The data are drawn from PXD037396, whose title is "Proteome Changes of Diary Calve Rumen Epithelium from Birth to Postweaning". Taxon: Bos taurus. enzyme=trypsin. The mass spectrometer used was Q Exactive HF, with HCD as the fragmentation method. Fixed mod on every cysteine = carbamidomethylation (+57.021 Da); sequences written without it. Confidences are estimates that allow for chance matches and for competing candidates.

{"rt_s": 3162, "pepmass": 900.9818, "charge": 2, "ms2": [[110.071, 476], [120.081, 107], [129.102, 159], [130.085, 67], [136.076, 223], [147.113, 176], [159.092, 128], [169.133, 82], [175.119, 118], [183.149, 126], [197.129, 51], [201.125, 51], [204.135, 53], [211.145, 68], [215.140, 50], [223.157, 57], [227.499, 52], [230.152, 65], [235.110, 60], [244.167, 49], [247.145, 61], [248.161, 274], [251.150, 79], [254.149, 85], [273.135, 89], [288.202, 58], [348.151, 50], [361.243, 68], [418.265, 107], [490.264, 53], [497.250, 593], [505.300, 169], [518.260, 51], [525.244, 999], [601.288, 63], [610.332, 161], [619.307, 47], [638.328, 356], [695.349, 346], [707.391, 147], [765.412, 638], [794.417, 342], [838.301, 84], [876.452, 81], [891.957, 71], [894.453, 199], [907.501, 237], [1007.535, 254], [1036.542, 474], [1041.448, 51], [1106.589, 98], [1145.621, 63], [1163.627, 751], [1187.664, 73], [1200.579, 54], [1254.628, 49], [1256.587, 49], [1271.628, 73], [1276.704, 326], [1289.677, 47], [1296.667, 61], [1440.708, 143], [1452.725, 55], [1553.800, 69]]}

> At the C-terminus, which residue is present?
Lysine (K).

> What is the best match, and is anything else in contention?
{"(pyro)-QLYHLGVIEPYSGLTK": 0.99}

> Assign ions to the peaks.
110.071 is H immonium | 129.102 is y1-H2O | 130.085 is y1-NH3 | 136.076 is Y immonium | 147.113 is y1 | 197.129 is a2 | 215.140 is internal LT | 223.157 is internal HL-CO | 230.152 is y2-H2O | 248.161 is y2 | 251.150 is internal HL | 361.243 is y3 | 418.265 is y4 | 497.250 is a4 | 505.300 is y5 | 518.260 is internal PYSGL | 525.244 is b4 | 610.332 is a5 | 619.307 is internal PYSGLT | 638.328 is b5 | 695.349 is b6 | 707.391 is y13(2+) | 765.412 is y7 | 794.417 is b7 | 876.452 is y8-H2O | 894.453 is y8 | 907.501 is b8 | 1007.535 is y9 | 1036.542 is b9 | 1145.621 is y11-H2O | 1163.627 is y11 | 1276.704 is y12 | 1296.667 is b11 | 1440.708 is b13 | 1553.800 is b14

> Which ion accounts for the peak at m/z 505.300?
Peak m/z 505.300 -> y5: the last 5 residues (SGLTK), charge 1+.

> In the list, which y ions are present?
y1, y2, y3, y4, y5, y7, y8, y9, y11, y12 and y13.

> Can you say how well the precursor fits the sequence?
Theoretical m/z 900.9802; mass error +1.8 ppm.